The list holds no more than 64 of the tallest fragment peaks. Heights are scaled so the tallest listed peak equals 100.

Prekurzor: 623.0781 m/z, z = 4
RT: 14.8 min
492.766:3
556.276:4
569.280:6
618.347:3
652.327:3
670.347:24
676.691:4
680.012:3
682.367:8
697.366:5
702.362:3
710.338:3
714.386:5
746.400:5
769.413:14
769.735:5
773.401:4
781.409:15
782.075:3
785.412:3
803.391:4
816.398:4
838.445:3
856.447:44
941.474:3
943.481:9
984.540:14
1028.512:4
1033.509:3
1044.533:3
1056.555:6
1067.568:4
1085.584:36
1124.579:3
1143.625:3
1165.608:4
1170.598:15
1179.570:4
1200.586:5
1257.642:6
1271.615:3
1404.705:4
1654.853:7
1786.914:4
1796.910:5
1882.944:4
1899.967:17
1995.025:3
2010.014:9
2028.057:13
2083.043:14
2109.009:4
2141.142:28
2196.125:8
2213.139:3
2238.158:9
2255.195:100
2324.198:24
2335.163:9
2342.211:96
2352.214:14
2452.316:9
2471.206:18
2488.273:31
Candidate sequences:
* FSNLQIRETSLDTKSVSEGHLK - 99%
Modified residues: none
Matched intensity: 60%
Bond coverage: 10 of 21
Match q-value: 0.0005
Ions assigned:
492.766:3 (?)
556.276:4 (?)
569.280:6 (?)
618.347:3 (?)
652.327:3 (?)
670.347:24 (y6+)
676.691:4 (y18+++)
680.012:3 (?)
682.367:8 (?)
697.366:5 (?)
702.362:3 (?)
710.338:3 (?)
714.386:5 (y19+++)
746.400:5 (?)
769.413:14 (y7+)
769.735:5 (?)
773.401:4 (?)
781.409:15 (y21+++)
782.075:3 (?)
785.412:3 (?)
803.391:4 (?)
816.398:4 (?)
838.445:3 (?)
856.447:44 (y8+)
941.474:3 (?)
943.481:9 (?)
984.540:14 (y9+)
1028.512:4 (?)
1033.509:3 (?)
1044.533:3 (?)
1056.555:6 (?)
1067.568:4 (y10-H2O+)
1085.584:36 (y10+)
1124.579:3 (?)
1143.625:3 (?)
1165.608:4 (?)
1170.598:15 (?)
1179.570:4 (?)
1200.586:5 (?)
1257.642:6 (?)
1271.615:3 (?)
1404.705:4 (b12+)
1654.853:7 (?)
1786.914:4 (y16+)
1796.910:5 (?)
1882.944:4 (?)
1899.967:17 (?)
1995.025:3 (?)
2010.014:9 (?)
2028.057:13 (y18+)
2083.043:14 (?)
2109.009:4 (?)
2141.142:28 (y19+)
2196.125:8 (?)
2213.139:3 (?)
2238.158:9 (y20-NH3+)
2255.195:100 (y20+)
2324.198:24 (y21-H2O+)
2335.163:9 (?)
2342.211:96 (y21+)
2352.214:14 (?)
2452.316:9 (?)
2471.206:18 (?)
2488.273:31 (?)

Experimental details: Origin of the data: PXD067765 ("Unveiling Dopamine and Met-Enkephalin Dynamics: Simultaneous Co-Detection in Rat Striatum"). Source species: Rattus norvegicus. Fast-scan cyclic voltammetry at carbon microelectrodes was used to co-detect dopamine and met-enkephalin release in rat striatal slices under electrical stimulation of varying parameters. Peptides released from slices were captured on C18 microbeads and analysed by mass spectrometry to validate the enkephalin signals. Sample conditions: material: striatal slice releasate; extract: C18 microbead capture. The spectra come from peptides that were not subjected to protease digestion. The spectra were recorded on timsTOF Pro 2.